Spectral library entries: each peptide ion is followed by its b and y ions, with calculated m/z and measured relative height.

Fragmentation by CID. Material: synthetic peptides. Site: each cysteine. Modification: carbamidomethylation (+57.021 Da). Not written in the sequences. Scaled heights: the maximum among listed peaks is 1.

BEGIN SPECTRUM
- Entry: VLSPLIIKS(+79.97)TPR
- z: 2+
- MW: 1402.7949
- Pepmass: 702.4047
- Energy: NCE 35
213.160: 0.02 b2+;
272.172: 1.00 y2+;
300.192: 0.04 b3+;
373.219: 0.14 y3+;
391.202: 0.03 y6++;
397.245: 0.04 b4+;
432.799: 0.01 b8++;
504.286: 0.51 y8++;
510.329: 0.10 b5+;
516.299: 0.08 b9++;
540.218: 0.07 y4+;
552.812: 0.32 y9++;
566.823: 0.04 b10++;
596.328: 0.32 y10++;
615.349: 0.10 b11++;
623.413: 0.15 b6+;
652.871: 0.50 y11++;
668.313: 0.10 y5+;
736.497: 0.09 b7+;
781.397: 0.10 y6+;
864.592: 0.13 b8+;
894.481: 0.07 y7+;
1007.565: 0.07 y8+;
1104.618: 0.04 y9+;
1132.638: 0.02 b10+;
1191.650: 0.05 y10+
END SPECTRUM

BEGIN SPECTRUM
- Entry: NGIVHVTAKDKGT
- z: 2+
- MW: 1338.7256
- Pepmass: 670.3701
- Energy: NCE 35
285.156: 0.31 b3+;
305.182: 0.13 y3+;
384.224: 0.06 b4+;
410.232: 0.02 y8++;
420.209: 0.07 y4+;
460.769: 0.03 b9++;
478.762: 0.15 y9++;
518.283: 0.09 b10++;
521.283: 0.28 b5+;
528.296: 0.39 y10++;
548.304: 0.17 y5+;
582.330: 0.93 b11++;
584.838: 0.18 y11++;
610.841: 1.00 b12++;
613.349: 0.24 y12++;
619.341: 0.15 y6+;
620.352: 0.71 b6+;
720.389: 0.41 y7+;
721.399: 0.22 b7+;
792.436: 0.13 b8+;
819.457: 0.34 y8+;
920.531: 0.11 b9+;
956.516: 0.54 y9+;
1035.558: 0.25 b10+;
1055.584: 0.33 y10+
END SPECTRUM

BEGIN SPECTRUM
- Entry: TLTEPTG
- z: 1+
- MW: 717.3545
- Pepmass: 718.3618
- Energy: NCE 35
215.139: 0.04 b2+;
274.140: 1.00 y3+;
316.187: 0.04 b3+;
403.182: 0.10 y4+;
445.229: 0.44 b4+;
504.230: 0.23 y5+;
542.282: 0.05 b5+;
643.330: 0.17 b6+
END SPECTRUM

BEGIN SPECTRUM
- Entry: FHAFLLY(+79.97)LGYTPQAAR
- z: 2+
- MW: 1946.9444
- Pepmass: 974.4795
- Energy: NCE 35
285.135: 0.10 b2+;
317.193: 0.03 y3+;
356.172: 0.21 b3+;
445.252: 0.02 y4+;
488.764: 0.02 y9++;
503.240: 0.20 b4+;
542.305: 0.98 y5+;
543.265: 0.24 b8++;
571.775: 0.02 b9++;
610.279: 0.01 y10++;
616.324: 0.38 b5+;
643.352: 0.89 y6+;
666.821: 0.02 y11++;
723.363: 0.02 y12++;
729.408: 0.47 b6+;
796.897: 0.05 y13++;
806.416: 0.51 y7+;
816.387: 0.05 b13++;
832.416: 0.03 y14++;
851.905: 0.02 b14++;
863.437: 1.00 y8+;
887.424: 0.05 b15++;
900.945: 0.09 y15++;
1085.522: 0.82 b8+;
1142.543: 0.46 b9+;
1219.551: 0.74 y10+;
1305.607: 0.66 b10+;
1332.635: 0.57 y11+;
1406.654: 0.36 b11+;
1445.719: 0.41 y12+;
1503.707: 0.02 b12+;
1592.787: 0.21 y13+;
1631.766: 0.03 b13+;
1663.824: 0.29 y14+;
1702.803: 0.06 b14+;
1773.840: 0.13 b15+
END SPECTRUM

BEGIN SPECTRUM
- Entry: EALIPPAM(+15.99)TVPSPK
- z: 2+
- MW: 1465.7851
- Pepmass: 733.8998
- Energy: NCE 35
314.171: 0.14 b3+;
427.255: 0.21 b4+;
428.250: 0.04 y4+;
520.776: 0.54 y10++;
577.318: 0.09 y11++;
633.860: 0.02 y12++;
692.398: 0.02 b7+;
943.492: 0.02 y9+;
1039.549: 0.04 b10+;
1040.544: 1.00 y10+;
1153.629: 0.03 y11+
END SPECTRUM

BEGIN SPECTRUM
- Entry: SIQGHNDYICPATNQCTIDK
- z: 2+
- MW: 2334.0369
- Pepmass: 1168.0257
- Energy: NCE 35
375.224: 0.01 y3+;
476.271: 0.04 y4+;
523.262: 0.11 b5+;
574.274: 0.05 y10++;
594.759: 0.05 b10++;
636.302: 0.08 y5+;
637.305: 0.09 b6+;
643.285: 0.02 b11++;
654.290: 0.01 y11++;
729.328: 0.02 b13++;
752.332: 0.21 b7+;
764.361: 0.08 y6+;
850.378: 0.01 b15++;
878.404: 0.15 y7+;
906.898: 0.02 y15++;
915.396: 0.24 b8+;
975.428: 0.20 y16++;
979.451: 0.28 y8+;
980.917: 0.02 b17++;
1003.938: 0.09 y17++;
1028.480: 0.90 b9+;
1037.459: 0.06 b18++;
1050.488: 0.11 y9+;
1067.968: 0.19 y18++;
1094.973: 0.10 b19++;
1124.510: 0.06 y19++;
1147.541: 1.00 y10+;
1188.510: 0.54 b10+;
1285.563: 0.03 b11+;
1307.572: 0.92 y11+;
1356.600: 0.22 b12+;
1420.656: 0.24 y12+;
1457.648: 0.06 b13+;
1571.691: 0.08 b14+;
1583.719: 0.35 y13+;
1698.746: 0.12 y14+;
1699.749: 0.10 b15+;
1812.789: 0.21 y15+;
1859.780: 0.02 b16+;
1949.848: 0.01 y16+
END SPECTRUM

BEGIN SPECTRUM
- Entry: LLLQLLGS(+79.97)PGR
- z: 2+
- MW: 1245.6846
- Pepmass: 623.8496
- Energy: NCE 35
227.175: 0.14 b2+;
232.140: 0.01 y2+;
329.193: 0.48 y3+;
333.652: 0.02 y6++;
340.259: 0.10 b3+;
390.194: 0.01 y7++;
454.223: 0.05 y8++;
468.318: 0.16 b4+;
496.192: 0.31 y4+;
510.766: 0.33 y9++;
553.213: 1.00 y5+;
567.308: 0.07 y10++;
581.402: 0.45 b5+;
666.297: 0.53 y6+;
694.486: 0.62 b6+;
751.508: 0.19 b7+;
779.381: 0.30 y7+;
907.440: 0.07 y8+;
918.506: 0.02 b8+;
1020.524: 0.11 y9+;
1072.580: 0.02 b10+
END SPECTRUM

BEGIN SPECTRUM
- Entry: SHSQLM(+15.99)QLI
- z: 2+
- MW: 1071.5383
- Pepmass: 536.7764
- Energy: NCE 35
225.098: 0.02 b2+;
245.186: 0.60 y2+;
277.140: 0.01 b5++;
373.245: 0.05 y3+;
414.687: 0.09 b7++;
440.189: 0.03 b4+;
471.229: 1.00 b8++;
493.260: 0.01 y8++;
520.280: 0.09 y4+;
553.273: 0.06 b5+;
633.364: 0.01 y5+;
700.308: 0.10 b6+;
828.367: 0.16 b7+;
848.455: 0.01 y7+;
941.451: 0.06 b8+
END SPECTRUM

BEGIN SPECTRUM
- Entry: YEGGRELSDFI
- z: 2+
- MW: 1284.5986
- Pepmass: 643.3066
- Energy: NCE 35
279.170: 0.24 y2+;
293.113: 0.20 b2+;
350.135: 0.10 b3+;
394.197: 0.03 y3+;
440.232: 0.01 y7++;
481.229: 0.10 y4+;
497.254: 0.03 y9++;
504.225: 0.22 b9++;
561.775: 0.02 y10++;
577.759: 1.00 b10++;
594.313: 0.03 y5+;
692.300: 0.07 b6+;
723.356: 0.01 y6+;
805.384: 0.45 b7+;
879.457: 0.02 y7+;
892.416: 0.18 b8+;
936.479: 0.03 y8+;
993.500: 0.54 y9+;
1007.443: 0.45 b9+;
1122.543: 0.02 y10+;
1154.511: 0.15 b10+
END SPECTRUM

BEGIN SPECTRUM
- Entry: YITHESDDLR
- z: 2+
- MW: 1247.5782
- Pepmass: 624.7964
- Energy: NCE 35
277.155: 0.05 b2+;
288.203: 0.90 y2+;
378.202: 0.03 b3+;
403.230: 0.09 y3+;
436.199: 0.18 y7++;
486.723: 0.68 y8++;
515.261: 0.05 b4+;
518.257: 0.02 y4+;
543.265: 0.06 y9++;
605.289: 0.19 y5+;
644.304: 0.11 b5+;
731.336: 0.02 b6+;
734.332: 0.26 y6+;
846.363: 0.10 b7+;
871.390: 0.23 y7+;
961.390: 1.00 b8+;
972.438: 0.29 y8+;
1074.474: 0.03 b9+
END SPECTRUM

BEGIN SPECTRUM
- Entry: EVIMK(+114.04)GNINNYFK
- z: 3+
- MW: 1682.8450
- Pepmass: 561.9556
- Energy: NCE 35
229.118: 0.08 b2+;
286.147: 0.01 y4++;
294.181: 0.12 y2+;
342.202: 0.03 b3+;
343.169: 0.09 y5++;
386.705: 0.01 b6++;
399.711: 0.18 y6++;
443.726: 0.02 b7++;
456.732: 0.10 y7++;
457.245: 0.16 y3+;
473.243: 0.03 b4+;
485.243: 0.80 y8++;
500.268: 0.02 b8++;
571.287: 0.16 y4+;
606.312: 0.98 y9++;
614.311: 0.01 b10++;
671.832: 1.00 y10++;
685.330: 0.99 y5+;
695.843: 0.05 b11++;
715.381: 0.03 b5+;
728.374: 0.64 y11++;
769.377: 0.03 b12++;
772.402: 0.02 b6+;
777.909: 0.03 y12++;
798.414: 0.22 y6+;
912.457: 0.05 y7+;
969.479: 0.10 y8+
END SPECTRUM

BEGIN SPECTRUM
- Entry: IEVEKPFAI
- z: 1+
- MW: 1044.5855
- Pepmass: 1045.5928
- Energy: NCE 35
342.202: 0.11 b3+;
447.260: 0.15 y4+;
471.245: 0.51 b4+;
575.355: 0.22 y5+;
599.340: 0.27 b5+;
696.393: 0.07 b6+;
704.398: 0.15 y6+;
803.466: 0.21 y7+;
843.461: 0.23 b7+;
914.498: 1.00 b8+;
932.509: 0.08 y8+
END SPECTRUM

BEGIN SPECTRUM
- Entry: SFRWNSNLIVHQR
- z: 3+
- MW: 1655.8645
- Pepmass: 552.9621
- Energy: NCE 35
175.119: 0.02 y1+;
220.622: 0.07 y3++;
270.156: 0.09 y4++;
303.178: 0.10 y2+;
326.698: 0.10 y5++;
383.240: 0.06 y6++;
389.685: 0.01 b6++;
391.209: 0.03 b3+;
440.236: 0.45 y3+;
446.707: 0.08 b7++;
483.778: 0.03 y8++;
503.249: 0.18 b8++;
539.305: 1.00 y4+;
540.799: 0.29 y9++;
559.791: 0.02 b9++;
577.288: 0.02 b4+;
609.325: 0.02 b10++;
633.839: 0.01 y10++;
652.389: 0.46 y5+;
677.854: 0.10 b11++;
691.331: 0.05 b5+;
711.889: 0.02 y11++;
741.884: 0.04 b12++;
765.473: 0.07 y6+;
778.363: 0.04 b6+;
879.516: 0.02 y7+;
892.406: 0.15 b7+;
1005.490: 0.24 b8+;
1118.574: 0.06 b9+;
1217.643: 0.03 b10+
END SPECTRUM

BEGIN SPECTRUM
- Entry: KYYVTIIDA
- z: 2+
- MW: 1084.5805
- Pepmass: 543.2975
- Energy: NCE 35
205.082: 0.31 y2+;
292.166: 0.02 b2+;
318.166: 0.19 y3+;
328.176: 0.01 b5++;
384.718: 0.02 b6++;
431.250: 0.11 y4+;
441.260: 0.20 b7++;
455.229: 0.07 b3+;
498.774: 0.65 b8++;
532.298: 0.14 y5+;
554.297: 0.35 b4+;
631.366: 0.06 y6+;
655.345: 0.18 b5+;
768.429: 0.62 b6+;
794.429: 0.02 y7+;
881.513: 1.00 b7+;
996.540: 0.16 b8+
END SPECTRUM